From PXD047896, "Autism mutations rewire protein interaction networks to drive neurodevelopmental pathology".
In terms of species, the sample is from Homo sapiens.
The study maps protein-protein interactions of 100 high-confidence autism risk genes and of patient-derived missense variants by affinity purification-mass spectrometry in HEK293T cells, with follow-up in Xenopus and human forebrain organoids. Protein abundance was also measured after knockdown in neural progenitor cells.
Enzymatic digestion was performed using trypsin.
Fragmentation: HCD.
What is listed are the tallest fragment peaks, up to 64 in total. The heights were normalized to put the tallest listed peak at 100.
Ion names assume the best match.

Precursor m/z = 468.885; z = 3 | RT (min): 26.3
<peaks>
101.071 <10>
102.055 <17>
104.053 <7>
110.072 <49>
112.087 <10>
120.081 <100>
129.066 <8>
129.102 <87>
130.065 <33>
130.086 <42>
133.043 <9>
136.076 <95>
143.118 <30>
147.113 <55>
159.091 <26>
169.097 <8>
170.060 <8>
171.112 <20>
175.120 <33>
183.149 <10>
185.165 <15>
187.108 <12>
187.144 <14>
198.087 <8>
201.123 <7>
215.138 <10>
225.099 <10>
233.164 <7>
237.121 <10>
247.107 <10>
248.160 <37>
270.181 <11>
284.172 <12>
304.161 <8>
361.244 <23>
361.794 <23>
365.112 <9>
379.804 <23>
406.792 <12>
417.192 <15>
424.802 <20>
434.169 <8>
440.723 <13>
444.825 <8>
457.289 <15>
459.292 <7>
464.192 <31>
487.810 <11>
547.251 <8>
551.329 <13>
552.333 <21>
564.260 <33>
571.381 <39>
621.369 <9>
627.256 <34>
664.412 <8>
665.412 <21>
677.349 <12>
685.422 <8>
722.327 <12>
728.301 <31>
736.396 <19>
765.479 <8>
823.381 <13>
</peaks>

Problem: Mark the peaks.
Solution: y1 +R 175.120, y2 +E 304.161, y3 +C(+57.02) 464.192, y4 +Y 627.256, y5 +T 728.301, b4 417.192, b5 +F 564.260, b6 +L 677.349, y6-H2O 823.381, b2-NH3 169.097, imm E 102.055, imm R-NH3 112.087, imm F 120.081, imm C(cam) 133.043, imm Y 136.076

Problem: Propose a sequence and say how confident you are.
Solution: KGC(+57.02)AFLTYC(+57.02)ER
Assignment confidence: 99%
Other candidates: -

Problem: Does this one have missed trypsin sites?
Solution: The count is 1, after K1.